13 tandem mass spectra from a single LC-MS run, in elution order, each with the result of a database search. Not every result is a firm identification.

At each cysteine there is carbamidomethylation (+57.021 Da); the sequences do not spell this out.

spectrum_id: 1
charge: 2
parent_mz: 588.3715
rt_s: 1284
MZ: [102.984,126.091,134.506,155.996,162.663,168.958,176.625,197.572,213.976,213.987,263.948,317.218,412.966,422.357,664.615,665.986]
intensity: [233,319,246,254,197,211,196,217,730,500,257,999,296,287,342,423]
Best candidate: no reliable match

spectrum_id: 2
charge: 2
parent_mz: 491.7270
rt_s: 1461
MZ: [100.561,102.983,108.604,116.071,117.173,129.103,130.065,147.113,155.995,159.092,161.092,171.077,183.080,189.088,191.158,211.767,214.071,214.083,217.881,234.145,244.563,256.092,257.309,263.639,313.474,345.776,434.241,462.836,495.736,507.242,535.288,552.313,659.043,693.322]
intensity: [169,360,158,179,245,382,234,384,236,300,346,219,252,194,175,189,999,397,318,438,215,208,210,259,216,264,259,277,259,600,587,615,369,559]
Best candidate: TSTWSGESK
Estimated confidence: fairly confident
Modifications: none; Calculated mass: 981.4403 Da; Protein's organism: Mus musculus; Residues whose order the peaks leave open: T1-S2, S5-E7
Marked peaks: {"129.103": "y1-18", "147.113": "y1", "159.092": "Imm-W", "161.092": "a2", "171.077": "b2-18", "189.088": "b2", "234.145": "y2", "507.242": "y5", "693.322": "y6"}

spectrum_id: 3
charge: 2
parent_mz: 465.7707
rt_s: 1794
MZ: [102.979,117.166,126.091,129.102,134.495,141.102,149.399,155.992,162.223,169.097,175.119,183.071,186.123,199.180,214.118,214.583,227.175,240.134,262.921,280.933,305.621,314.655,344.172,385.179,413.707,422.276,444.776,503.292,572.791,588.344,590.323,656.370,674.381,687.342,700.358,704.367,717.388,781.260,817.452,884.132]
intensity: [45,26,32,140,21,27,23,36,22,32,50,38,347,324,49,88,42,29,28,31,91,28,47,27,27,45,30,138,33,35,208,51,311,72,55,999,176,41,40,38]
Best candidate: LLNSSK(ac)AR
Estimated confidence: fairly confident
Modifications: acetylation on K6; Calculated mass: 929.5294 Da; Protein's organism: Mus musculus; Residues whose order the peaks leave open: S5-A7
Marked peaks: {"126.091": "Imm-K(ac)-17", "175.119": "y1", "199.180": "a2", "227.175": "b2", "344.172": "y6-17^2", "503.292": "y4", "590.323": "y5", "687.342": "y6-17", "704.367": "y6", "817.452": "y7"}

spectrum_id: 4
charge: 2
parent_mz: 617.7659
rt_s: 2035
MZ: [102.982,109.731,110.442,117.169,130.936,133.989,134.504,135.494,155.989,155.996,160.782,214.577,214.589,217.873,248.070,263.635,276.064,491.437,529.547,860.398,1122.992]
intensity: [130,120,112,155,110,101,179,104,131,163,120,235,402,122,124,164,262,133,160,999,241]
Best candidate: CDVGAENWQR
Estimated confidence: tentative
Marked peaks: {"248.070": "a2", "276.064": "b2", "860.398": "y7"}

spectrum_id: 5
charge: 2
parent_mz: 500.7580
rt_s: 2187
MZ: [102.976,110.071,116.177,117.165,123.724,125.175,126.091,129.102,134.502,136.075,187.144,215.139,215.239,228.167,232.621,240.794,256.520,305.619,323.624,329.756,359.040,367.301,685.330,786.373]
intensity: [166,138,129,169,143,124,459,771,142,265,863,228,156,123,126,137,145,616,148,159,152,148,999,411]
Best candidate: TLTPSYYR
Estimated confidence: tentative
Marked peaks: {"136.075": "Imm-Y", "187.144": "a2", "215.139": "b2", "685.330": "y5", "786.373": "y6"}

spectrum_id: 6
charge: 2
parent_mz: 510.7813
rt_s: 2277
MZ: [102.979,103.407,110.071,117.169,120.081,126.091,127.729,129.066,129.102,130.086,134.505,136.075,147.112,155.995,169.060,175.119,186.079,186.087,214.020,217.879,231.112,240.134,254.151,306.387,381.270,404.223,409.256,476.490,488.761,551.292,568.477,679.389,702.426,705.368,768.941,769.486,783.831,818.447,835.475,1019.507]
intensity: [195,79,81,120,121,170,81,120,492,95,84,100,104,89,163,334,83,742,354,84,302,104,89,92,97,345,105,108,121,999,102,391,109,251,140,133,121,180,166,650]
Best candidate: none found

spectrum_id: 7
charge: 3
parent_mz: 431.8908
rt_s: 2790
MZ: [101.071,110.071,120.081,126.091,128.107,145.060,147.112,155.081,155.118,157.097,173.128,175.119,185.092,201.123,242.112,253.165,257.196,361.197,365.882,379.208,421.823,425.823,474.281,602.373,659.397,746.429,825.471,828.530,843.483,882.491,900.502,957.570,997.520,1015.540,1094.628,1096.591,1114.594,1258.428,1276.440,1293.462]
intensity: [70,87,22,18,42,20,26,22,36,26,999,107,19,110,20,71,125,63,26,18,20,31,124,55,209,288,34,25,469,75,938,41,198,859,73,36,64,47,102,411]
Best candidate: no peptide assigned

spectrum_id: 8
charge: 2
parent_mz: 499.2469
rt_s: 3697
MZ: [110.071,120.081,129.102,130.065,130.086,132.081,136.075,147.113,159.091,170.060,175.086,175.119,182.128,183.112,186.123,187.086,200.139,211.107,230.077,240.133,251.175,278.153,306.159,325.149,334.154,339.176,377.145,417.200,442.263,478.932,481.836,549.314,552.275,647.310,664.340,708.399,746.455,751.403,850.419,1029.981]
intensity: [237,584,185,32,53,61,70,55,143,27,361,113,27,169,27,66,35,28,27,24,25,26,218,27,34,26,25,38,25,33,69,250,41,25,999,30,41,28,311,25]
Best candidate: FWDNFLR
Estimated confidence: leaning
Marked peaks: {"120.081": "Imm-F", "159.091": "Imm-W", "175.119": "y1", "230.077": "int DN", "306.159": "a2", "334.154": "b2", "377.145": "int DNF", "417.200": "y6-17^2", "549.314": "y4", "647.310": "y5-17", "664.340": "y5", "850.419": "y6"}

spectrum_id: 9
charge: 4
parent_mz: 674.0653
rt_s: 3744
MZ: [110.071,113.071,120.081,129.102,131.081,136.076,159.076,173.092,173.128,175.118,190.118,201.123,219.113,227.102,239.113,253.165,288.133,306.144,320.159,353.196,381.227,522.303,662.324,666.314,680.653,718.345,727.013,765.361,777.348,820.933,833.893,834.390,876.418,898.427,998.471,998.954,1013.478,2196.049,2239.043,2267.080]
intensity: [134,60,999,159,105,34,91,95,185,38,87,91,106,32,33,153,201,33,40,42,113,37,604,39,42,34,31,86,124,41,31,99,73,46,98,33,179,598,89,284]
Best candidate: no reliable match

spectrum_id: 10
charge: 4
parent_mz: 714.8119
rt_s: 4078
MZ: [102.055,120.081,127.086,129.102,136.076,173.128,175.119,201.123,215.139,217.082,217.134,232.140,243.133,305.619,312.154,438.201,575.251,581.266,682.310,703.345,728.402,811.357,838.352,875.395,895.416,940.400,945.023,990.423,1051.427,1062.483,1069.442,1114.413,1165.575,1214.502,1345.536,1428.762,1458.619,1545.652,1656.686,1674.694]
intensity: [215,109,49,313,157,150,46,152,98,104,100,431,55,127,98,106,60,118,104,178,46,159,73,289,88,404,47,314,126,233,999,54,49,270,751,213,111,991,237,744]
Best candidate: unknown

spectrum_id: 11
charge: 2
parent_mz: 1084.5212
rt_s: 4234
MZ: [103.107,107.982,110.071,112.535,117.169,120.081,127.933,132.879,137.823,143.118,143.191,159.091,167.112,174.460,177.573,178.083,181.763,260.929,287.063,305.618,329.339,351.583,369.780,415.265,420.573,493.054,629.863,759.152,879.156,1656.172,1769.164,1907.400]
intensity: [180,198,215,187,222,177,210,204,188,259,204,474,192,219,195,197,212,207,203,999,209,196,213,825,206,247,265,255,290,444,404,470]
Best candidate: unidentified

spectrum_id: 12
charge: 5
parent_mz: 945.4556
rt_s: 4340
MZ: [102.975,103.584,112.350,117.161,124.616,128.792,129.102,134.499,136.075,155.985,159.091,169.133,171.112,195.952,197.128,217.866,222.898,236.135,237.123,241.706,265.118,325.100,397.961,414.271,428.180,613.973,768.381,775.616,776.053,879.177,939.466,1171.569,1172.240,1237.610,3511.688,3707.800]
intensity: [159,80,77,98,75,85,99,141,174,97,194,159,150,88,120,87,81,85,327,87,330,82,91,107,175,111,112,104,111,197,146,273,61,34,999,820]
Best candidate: no confident match

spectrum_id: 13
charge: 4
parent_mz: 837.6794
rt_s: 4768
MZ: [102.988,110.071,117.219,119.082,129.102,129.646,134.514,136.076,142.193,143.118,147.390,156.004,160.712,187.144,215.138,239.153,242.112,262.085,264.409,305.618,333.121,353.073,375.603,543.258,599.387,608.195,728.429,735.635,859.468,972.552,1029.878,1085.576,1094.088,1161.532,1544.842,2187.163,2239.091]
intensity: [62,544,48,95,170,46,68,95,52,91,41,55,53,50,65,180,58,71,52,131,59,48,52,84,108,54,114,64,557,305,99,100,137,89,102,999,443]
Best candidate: TCAYTNHTVLPEALERWPVHLMETLLPR
Estimated confidence: fairly confident
Modifications: only the fixed ones; Calculated mass: 3346.6955 Da; Protein's organism: Mus musculus; Residues whose order the peaks leave open: T1-C2, Y4-L10, P11-V19, T24-R28
Marked peaks: {"110.071": "Imm-H", "136.076": "Imm-Y", "187.144": "int TL-28", "215.138": "int TL", "262.085": "b2", "333.121": "b3", "599.387": "y5", "728.429": "y6", "859.468": "y7", "972.552": "y8", "1085.576": "y18-17^2", "1094.088": "y18^2", "1161.532": "b10", "2187.163": "y18", "2239.091": "b19"}

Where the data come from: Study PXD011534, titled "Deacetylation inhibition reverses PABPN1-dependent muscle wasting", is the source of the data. Origin (species): Mus musculus. Recorded for this sample: genotype: PABPN1 knockdown (shRNA); extract: acetyl-lysine peptide enrichment. The sample was digested using trypsin. What were the spectra measured on? Q Exactive.